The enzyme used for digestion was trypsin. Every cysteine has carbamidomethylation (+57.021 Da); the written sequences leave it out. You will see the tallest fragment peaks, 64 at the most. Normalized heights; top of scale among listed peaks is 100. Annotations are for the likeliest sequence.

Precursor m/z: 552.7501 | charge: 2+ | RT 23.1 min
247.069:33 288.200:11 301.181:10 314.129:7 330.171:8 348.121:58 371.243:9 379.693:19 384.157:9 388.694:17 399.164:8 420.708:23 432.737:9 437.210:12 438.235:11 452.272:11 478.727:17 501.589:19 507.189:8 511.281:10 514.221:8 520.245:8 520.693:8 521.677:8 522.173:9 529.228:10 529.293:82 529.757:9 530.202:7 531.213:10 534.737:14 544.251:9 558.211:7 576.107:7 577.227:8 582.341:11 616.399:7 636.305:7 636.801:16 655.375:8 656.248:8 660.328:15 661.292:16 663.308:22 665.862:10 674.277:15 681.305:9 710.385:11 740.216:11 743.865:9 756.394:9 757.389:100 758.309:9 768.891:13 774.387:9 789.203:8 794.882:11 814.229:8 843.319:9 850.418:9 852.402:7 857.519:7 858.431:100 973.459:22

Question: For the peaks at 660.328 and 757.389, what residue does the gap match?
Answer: The interval measures 97.061 and matches proline (P), residue mass 97.053.

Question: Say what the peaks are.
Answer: 247.069 -> b2, 348.121 -> b3, 420.708 -> y8-H2O++, 478.727 -> y9-NH3++, 511.281 -> y5-H2O, 529.293 -> y5, 558.211 -> b5-H2O, 660.328 -> y6, 757.389 -> y7, 858.431 -> y8, 973.459 -> y9

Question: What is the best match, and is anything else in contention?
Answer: MDTPMPEGVK (99%)

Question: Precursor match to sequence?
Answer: Using the theoretical m/z of 552.7568, one obtains an error of -12.2 ppm.

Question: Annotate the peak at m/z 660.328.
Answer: The peak at m/z 660.328 belongs to y6, i.e. the last 6 residues (MPEGVK), charge 1+.